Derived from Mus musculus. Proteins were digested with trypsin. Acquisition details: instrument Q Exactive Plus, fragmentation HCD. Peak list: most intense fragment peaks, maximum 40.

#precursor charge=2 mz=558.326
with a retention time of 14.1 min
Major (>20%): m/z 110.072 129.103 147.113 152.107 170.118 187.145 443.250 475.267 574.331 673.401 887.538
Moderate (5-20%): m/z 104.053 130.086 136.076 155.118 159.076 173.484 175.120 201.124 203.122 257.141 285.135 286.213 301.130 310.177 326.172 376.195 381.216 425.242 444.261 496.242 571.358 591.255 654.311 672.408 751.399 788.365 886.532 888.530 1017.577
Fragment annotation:
y1 +R: 175.120
y3 +SN: 376.195
y4 +V: 475.267
y5 +V: 574.331
y6 +V: 673.401
y7 +K[hydroxyisobutyryl]: 887.538
b3 +VEK[hydroxyisobutyryl]: 443.250
b3-H2O: 425.242
a2: 201.124
First choice: VEK[hydroxyisobutyryl]VVVSNR
Match confidence: 0.90
Also possible: none
Calculated monoisotopic mass: 1114.6346 Da; Explained intensity: 33%; Cleavages seen: 6 of 8; Organism: Mus musculus; Measured neutral mass: 1114.637 Da; Residues the ladder does not order: V1-E2, S7-N8